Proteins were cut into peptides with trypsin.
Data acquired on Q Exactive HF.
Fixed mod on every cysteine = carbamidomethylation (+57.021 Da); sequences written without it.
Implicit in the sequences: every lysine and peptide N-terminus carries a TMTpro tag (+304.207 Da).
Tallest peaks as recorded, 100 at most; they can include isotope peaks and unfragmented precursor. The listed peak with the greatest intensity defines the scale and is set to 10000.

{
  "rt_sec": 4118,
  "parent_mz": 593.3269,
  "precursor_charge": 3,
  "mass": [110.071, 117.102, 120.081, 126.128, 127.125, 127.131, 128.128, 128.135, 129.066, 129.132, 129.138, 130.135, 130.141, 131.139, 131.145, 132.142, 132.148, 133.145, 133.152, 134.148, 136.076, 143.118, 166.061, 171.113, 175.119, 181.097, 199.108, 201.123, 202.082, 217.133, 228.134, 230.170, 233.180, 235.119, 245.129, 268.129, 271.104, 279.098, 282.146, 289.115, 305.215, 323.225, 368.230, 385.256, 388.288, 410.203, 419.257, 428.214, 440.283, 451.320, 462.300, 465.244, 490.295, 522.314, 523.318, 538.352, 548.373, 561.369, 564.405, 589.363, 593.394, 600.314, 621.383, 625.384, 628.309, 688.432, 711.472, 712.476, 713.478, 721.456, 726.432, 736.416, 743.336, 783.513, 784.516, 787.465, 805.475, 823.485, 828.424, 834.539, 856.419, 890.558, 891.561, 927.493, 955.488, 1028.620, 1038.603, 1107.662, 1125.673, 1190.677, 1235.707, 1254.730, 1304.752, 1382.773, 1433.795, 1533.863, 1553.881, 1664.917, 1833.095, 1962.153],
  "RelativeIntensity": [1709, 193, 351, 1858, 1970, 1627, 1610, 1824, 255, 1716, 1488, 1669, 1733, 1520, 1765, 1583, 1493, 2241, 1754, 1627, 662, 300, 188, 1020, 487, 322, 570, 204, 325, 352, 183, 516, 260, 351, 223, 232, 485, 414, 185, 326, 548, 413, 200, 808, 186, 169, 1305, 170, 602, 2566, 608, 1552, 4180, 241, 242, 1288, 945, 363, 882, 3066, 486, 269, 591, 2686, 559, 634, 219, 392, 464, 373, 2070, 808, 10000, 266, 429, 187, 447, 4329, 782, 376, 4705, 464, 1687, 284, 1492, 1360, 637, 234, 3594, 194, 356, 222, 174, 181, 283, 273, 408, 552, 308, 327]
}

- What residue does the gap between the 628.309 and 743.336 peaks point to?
  A difference of 115.027 is observed; it matches aspartate (D), residue mass 115.027.

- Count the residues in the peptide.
  10 residues long.

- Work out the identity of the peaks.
  126.128 (reporter), 127.125 (reporter), 127.131 (reporter), 128.128 (reporter), 128.135 (reporter), 129.132 (reporter), 129.138 (reporter), 130.135 (reporter), 130.141 (reporter), 131.139 (reporter), 131.145 (reporter), 132.142 (reporter), 132.148 (reporter), 133.145 (reporter), 133.152 (reporter), 134.148 (reporter), 136.076 (imm(Y)), 171.113 (int. PT-CO), 181.097 (int. PT-H2O), 199.108 (int. PT), 279.098 (int. YD), 305.215 (tag ion), 451.320 (y1), 465.244 (b1), 538.352 (y2), 600.314 (a2), 625.384 (y3), 628.309 (b2), 726.432 (y4), 743.336 (b3), 805.475 (y5-H2O), 823.485 (y5), 828.424 (a4), 856.419 (b4), 927.493 (a5), 955.488 (b5)

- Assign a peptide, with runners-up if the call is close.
  CYDIVPTSSK, 0.99
Apparently also in the isolation window: NAVVQGLEQPHGLVVHPLR (4+), giving 175.119 (y1), 385.256 (y3), 490.295 (b2), 522.314 (y4), 589.363 (b3), 621.383 (y5), 688.432 (b4), 890.558 (y8)